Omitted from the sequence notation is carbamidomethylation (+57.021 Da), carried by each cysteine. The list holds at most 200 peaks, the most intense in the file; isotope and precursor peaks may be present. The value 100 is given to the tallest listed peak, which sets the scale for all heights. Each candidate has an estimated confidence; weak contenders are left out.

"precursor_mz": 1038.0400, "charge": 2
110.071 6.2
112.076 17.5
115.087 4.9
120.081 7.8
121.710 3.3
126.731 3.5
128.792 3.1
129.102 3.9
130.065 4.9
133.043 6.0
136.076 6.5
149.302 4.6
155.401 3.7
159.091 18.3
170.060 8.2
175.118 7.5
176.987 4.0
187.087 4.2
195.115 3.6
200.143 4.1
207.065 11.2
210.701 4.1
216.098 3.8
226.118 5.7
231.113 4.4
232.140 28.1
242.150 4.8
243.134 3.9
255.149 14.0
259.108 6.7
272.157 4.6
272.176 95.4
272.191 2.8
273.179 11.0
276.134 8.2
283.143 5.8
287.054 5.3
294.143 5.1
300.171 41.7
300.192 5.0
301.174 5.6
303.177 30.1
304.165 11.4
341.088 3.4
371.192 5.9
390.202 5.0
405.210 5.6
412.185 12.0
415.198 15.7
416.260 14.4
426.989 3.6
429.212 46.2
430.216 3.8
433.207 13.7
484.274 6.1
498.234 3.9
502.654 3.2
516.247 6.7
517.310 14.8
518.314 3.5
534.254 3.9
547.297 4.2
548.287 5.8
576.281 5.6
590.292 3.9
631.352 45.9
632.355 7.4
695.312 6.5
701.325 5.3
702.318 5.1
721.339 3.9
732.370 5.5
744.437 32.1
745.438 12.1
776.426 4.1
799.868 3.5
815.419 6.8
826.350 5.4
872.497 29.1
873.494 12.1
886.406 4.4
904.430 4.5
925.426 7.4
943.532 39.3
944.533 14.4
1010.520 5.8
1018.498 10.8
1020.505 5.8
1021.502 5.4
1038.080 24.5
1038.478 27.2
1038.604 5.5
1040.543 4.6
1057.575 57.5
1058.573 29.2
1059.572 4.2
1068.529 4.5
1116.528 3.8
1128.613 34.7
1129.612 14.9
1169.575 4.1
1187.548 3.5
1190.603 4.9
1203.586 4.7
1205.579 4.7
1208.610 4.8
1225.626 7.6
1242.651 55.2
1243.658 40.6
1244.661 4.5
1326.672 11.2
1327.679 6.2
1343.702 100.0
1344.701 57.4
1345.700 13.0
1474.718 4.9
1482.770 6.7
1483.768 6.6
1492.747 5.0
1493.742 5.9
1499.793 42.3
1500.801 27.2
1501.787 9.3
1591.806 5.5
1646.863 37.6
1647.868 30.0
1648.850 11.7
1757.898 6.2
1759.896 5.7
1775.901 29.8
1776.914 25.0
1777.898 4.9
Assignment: WIEFK[Formyl]TNANAQINTLAGR (prob. 90%)
Precursor error: +2.8 ppm; Share of listed intensity explained: 74%; Bond coverage: 16 of 17; Measured neutral mass: 2074.065 Da; Residues whose order the peaks leave open: W1-I2
Fragment ions: 1343.702 (y13); 272.176 (a2); 1057.575 (y10); 1344.701 (y13 13C); 1242.651 (y12); 429.212 (b3); 631.352 (y6); 1499.793 (y14); 300.171 (b2); 1243.658 (y12 13C); 943.532 (y9); 1646.863 (y15); 1128.613 (y11); 744.437 (y7); 303.177 (y3); 1647.868 (y15 13C); 1775.901 (y16); 1058.573 (y10 13C); 872.497 (y8); 232.140 (y2); 1500.801 (y14 13C); 1776.914 (y16 13C); 159.091 (imm. W); 415.198 (EFK[Formyl]-H2O internal); 1129.612 (y11 13C); 517.310 (y5); 944.533 (y9 13C); 416.260 (y4); 433.207 (EFK[Formyl] internal); 1345.700 (y13 13C2); 873.494 (y8 13C); 745.438 (y7 13C); 304.165 (FK[Formyl] internal); 1326.672 (y13-NH3); 273.179 (a2 13C); 1018.498 (b8); 120.081 (imm. F); 1225.626 (y12-NH3); 175.118 (y1); 632.355 (y6 13C); 1482.770 (y14-NH3); 1483.768 (y14-NH3 13C); 1757.898 (y16-H2O); 1327.679 (y13-NH3 13C); 548.287 (a4); 405.210 (FK[Formyl]T internal); 576.281 (b4); 301.174 (b2 13C); 732.370 (b5); 390.202 (IEF internal); 242.150 (QI internal); 1203.586 (b10); 1040.543 (y10-NH3); 1244.661 (y12 13C2); 1059.572 (y10 13C2); 534.254 (EFK[Formyl]T internal); 243.134 (IE internal); 430.216 (b3 13C); 216.098 (TN internal); 518.314 (y5 13C)

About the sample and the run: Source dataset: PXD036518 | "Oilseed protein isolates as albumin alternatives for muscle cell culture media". Experimental condition: organism: Brassica napus; material: rapeseed protein isolate; extract: alkaline extraction, acid precipitation, soluble at pH 7.2, ultrafiltration 3 kDa. Digest: trypsin. Fragment spectra were generated by HCD and measured on Orbitrap Exploris 480.